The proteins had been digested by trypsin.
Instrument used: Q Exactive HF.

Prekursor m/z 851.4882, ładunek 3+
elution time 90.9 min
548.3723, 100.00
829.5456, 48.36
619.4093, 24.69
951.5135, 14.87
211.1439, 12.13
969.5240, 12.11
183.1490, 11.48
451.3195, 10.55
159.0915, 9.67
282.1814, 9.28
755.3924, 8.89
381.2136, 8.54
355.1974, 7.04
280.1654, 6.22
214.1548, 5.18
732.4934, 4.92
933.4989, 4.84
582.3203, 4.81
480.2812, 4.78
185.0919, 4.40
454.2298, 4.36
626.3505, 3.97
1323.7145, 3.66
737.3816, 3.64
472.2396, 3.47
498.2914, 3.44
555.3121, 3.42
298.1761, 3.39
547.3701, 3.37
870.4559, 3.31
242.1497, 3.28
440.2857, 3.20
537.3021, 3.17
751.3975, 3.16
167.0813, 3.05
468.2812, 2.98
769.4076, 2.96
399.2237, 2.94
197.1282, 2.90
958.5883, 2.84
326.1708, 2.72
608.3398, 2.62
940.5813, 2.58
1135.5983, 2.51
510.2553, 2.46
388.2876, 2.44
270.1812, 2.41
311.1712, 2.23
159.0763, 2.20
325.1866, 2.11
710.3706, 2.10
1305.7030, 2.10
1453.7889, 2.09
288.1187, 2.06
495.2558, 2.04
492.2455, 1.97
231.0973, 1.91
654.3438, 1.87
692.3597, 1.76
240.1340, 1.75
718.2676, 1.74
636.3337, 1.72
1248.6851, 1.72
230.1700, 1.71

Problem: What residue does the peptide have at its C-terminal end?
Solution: Residue: lysine (K).

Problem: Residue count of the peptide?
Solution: It contains 22 residues.

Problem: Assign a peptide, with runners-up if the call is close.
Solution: QITEPSITVPSIGLSAEPLAPK(tmtpro) (confident)

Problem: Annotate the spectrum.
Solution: y2 at 548.3723; y5 at 829.5456; y3 at 619.4093; b9-H2O at 951.5135; int(PL) at 211.1439; b9 at 969.5240; int(PL-CO) at 183.1490; y1 at 451.3195; int(PLA) at 282.1814; int(PSIG) at 355.1974; int(PSI-H2O) at 280.1654; a2 at 214.1548; y4 at 732.4934; int(PS) at 185.0919; b4-H2O at 454.2298; b13 at 1323.7145; b4 at 472.2396; int(PSITV) at 498.2914; int(PSIGLS) at 555.3121; int(PSI) at 298.1761; b8 at 870.4559; b2 at 242.1497; b7-H2O at 751.3975; int(PS-H2O) at 167.0813; int(PSIGL) at 468.2812; b7 at 769.4076; int(PSIT) at 399.2237; int(VP) at 197.1282; y6 at 958.5883; b3-NH3 at 326.1708; y6-H2O at 940.5813; b11-H2O at 1135.5983; int(SA) at 159.0763; b3-H2O at 325.1866; b13-H2O at 1305.7030; int(SAE) at 288.1187; int(TE) at 231.0973; b12-H2O at 1248.6851

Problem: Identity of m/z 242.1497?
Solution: The ion b2 gives the peak at m/z 242.1497; it corresponds to the first 2 residues (QI), charge 1+.

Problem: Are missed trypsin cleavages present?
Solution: No.

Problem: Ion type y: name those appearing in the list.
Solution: y1, y2, y3, y4, y5 and y6.

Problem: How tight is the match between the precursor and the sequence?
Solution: Using the theoretical m/z of 851.4884, one obtains an error of -0.2 ppm.